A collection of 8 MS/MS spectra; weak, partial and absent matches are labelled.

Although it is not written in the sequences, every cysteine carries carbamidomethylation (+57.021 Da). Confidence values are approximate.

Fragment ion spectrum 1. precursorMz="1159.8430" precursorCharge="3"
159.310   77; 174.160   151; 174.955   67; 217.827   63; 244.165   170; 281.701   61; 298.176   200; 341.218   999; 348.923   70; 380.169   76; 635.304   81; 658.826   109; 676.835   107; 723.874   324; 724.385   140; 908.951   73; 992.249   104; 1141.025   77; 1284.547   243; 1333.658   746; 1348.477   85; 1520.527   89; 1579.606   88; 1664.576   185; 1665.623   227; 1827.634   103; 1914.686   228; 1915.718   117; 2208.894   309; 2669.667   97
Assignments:
244.17 → y2
341.22 → y3
380.17 → y7++
1348.48 → y12
1520.53 → y14
1664.58 → y16
1827.63 → y17
1914.69 → y18
298.18 → b3
1333.66 → b14-H2O
723.87 → b15-H2O++
Possible sequences:
1. TPVIGMPHAASTTSLVSYSGDGDDDDEDSSEPPK (0.60)
2. another sequence or form (0.40)
Measured neutral mass: 3476.507 Da

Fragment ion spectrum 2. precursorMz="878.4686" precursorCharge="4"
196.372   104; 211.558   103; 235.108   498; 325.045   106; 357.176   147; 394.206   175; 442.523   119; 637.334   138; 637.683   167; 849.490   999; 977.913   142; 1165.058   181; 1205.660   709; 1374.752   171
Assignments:
849.49 → y9
1205.66 → y13
394.21 → b5
637.33 → b8
357.18 → int. PTGT
Possible sequences:
1. GPAPAAATPARPAAQPGNVNVAGTPAPTGTPAVAPAAPR (0.60)
2. another sequence or form (0.40)
Measured neutral mass: 3509.845 Da

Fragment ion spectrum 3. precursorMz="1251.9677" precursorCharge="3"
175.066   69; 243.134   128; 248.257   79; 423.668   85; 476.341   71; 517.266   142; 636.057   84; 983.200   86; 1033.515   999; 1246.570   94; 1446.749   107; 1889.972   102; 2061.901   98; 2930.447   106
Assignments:
1033.52 → y9
517.27 → y9++
1446.75 → y13
243.13 → b2
Possible sequences:
1. LEIEPVQVSHDQDATLNFATVQSVVPGAHGLYYR (0.60)
2. another sequence or form (0.40)
Measured neutral mass: 3752.881 Da

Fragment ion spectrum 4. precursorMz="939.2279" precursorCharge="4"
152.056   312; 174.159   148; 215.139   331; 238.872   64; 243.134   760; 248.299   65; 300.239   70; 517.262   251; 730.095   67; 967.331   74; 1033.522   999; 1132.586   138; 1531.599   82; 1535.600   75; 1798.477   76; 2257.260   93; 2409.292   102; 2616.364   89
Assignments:
1033.52 → y9
517.26 → y9++
243.13 → b2
1132.59 → b10
215.14 → a2
Possible sequences:
1. LEIEPVQVSHDQDATLNFATVQSVVPGAHGLYYR (0.60)
2. another sequence or form (0.40)
Measured neutral mass: 3752.882 Da

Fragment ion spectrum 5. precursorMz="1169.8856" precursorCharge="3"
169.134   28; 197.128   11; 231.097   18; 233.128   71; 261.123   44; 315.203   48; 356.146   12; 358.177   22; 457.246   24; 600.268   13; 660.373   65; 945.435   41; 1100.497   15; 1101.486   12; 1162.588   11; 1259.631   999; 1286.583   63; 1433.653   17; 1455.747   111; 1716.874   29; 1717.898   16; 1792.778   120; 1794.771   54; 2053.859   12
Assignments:
315.20 → y3
660.37 → y6
1162.59 → y10
1259.63 → y11
1455.75 → y13
1100.50 → b10
1286.58 → b11
1433.65 → b12
1792.78 → b15
945.44 → b16++
169.13 → int. PV-CO
197.13 → int. PV
231.10 → int. TE
233.13 → int. PY-CO
261.12 → int. PY
356.15 → int. EEP
358.18 → int. PYP
457.25 → int. PYPV
600.27 → int. PPEEF
Possible sequences:
1. FSATQALDHEWFTEEPYPVPPEEFPTFPAK (0.90)
Bond coverage: 10 of 29 | Taxon: Caenorhabditis elegans | Measured neutral mass: 3506.635 Da

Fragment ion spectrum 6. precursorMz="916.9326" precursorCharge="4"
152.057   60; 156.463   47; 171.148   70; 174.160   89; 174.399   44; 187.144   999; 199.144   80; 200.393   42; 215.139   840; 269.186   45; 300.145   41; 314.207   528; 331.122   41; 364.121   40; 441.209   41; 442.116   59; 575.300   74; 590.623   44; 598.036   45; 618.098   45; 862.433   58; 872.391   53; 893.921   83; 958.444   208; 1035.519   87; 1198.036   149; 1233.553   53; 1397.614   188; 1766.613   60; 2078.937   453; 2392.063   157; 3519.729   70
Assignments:
575.30 → y5
1035.52 → y9
893.92 → y15++
958.44 → y16++
2078.94 → y17
1397.61 → y24++
215.14 → b2
314.21 → b3
187.14 → a2
171.15 → int. VV-CO
199.14 → int. VV
331.12 → int. TND
Possible sequences:
1. TIVVSGNSLTNDAADQYESM[+15.9949]EQFIHSHVADIEK (0.90)
Bond coverage: 8 of 32 | Taxon: Caenorhabditis elegans | Measured neutral mass: 3663.701 Da

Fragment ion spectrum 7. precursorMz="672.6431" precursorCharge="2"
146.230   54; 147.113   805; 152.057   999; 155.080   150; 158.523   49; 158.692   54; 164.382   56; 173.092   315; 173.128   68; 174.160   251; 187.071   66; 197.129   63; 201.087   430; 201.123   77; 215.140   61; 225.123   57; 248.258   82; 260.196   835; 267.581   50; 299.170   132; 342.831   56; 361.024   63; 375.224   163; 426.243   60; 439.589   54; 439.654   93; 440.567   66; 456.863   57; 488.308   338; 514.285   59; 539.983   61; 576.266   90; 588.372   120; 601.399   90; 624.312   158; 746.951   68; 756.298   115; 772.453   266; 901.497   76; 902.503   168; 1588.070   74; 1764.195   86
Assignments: no assignments
Possible sequences: no reliable match
Measured neutral mass: 1343.272 Da

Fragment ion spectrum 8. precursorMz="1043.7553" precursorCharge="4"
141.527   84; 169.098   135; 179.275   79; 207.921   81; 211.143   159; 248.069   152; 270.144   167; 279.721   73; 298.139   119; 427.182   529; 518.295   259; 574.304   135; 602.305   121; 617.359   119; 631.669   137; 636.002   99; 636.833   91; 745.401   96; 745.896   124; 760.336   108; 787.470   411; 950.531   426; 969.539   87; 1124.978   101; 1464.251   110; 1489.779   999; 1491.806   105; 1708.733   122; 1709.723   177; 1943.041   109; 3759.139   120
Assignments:
518.30 → y5
617.36 → y6
787.47 → y8
950.53 → y9
1489.78 → y14
745.40 → y14++
248.07 → b2
602.31 → b6
574.30 → a6
169.10 → int. PA
211.14 → int. LP
298.14 → int. PAE
427.18 → int. PAEE
Possible sequences:
1. SCIAGLPPVEEHMTFNPNADEPLYPAEEIYGIVGSNLK (0.60)
2. another sequence or form (0.40)
Measured neutral mass: 4170.992 Da

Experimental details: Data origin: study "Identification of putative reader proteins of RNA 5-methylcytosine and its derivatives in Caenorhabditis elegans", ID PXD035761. The sample comes from Caenorhabditis elegans. Whole-worm lysate pulldown with biotinylated modified RNA baits; TCEP reduction, iodoacetamide alkylation, Lys-C/trypsin digestion, C18 desalting; nano RP-LC (50 cm EASY-Spray C18, 4 h gradient) on Q Exactive, DDA top-15 HCD; MaxQuant, iBAQ. Cleaved with trypsin. The peptides were measured on Q Exactive. Where isotope peaks gave a fragment's charge, it was converted to its singly charged m/z.